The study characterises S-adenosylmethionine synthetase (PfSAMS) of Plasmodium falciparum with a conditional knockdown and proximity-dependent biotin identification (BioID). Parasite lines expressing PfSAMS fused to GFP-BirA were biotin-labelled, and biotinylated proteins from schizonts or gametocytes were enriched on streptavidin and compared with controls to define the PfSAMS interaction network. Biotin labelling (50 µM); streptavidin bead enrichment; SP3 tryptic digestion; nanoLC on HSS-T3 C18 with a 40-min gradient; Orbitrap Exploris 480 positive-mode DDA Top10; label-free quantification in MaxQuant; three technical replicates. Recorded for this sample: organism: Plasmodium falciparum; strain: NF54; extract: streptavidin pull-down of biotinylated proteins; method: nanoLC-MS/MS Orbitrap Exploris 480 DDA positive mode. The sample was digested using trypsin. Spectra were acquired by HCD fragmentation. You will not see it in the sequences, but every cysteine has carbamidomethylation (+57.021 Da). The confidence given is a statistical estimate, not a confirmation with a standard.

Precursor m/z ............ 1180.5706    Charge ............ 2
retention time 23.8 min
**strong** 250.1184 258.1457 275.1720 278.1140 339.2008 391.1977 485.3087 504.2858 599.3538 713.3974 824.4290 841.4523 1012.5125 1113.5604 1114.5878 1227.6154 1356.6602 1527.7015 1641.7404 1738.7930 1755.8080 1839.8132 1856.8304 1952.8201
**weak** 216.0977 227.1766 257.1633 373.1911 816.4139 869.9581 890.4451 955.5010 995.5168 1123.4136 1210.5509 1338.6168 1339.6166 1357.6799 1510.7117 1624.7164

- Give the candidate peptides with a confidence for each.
  NYLLTNNGNENTGNQNNPIQK
Confidence in the match: 99%

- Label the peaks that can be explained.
  216.0977 int TN, 227.1766 int LL, 250.1184 a2, 257.1633 y2-H2O, 258.1457 y2-NH3, 275.1720 y2, 278.1140 b2, 339.2008 int PIQ, 373.1911 b3-H2O, 391.1977 b3, 485.3087 y4, 504.2858 b4, 599.3538 y5, 713.3974 y6, 824.4290 y7-NH3, 841.4523 y7, 890.4451 b8, 955.5010 y8, 1012.5125 y9, 1113.5604 y10, 1227.6154 y11, 1338.6168 y12-H2O, 1339.6166 y12-NH3, 1356.6602 y12, 1510.7117 y14-NH3, 1527.7015 y14, 1624.7164 y15-NH3, 1641.7404 y15, 1738.7930 y16-NH3, 1755.8080 y16, 1839.8132 y17-NH3, 1856.8304 y17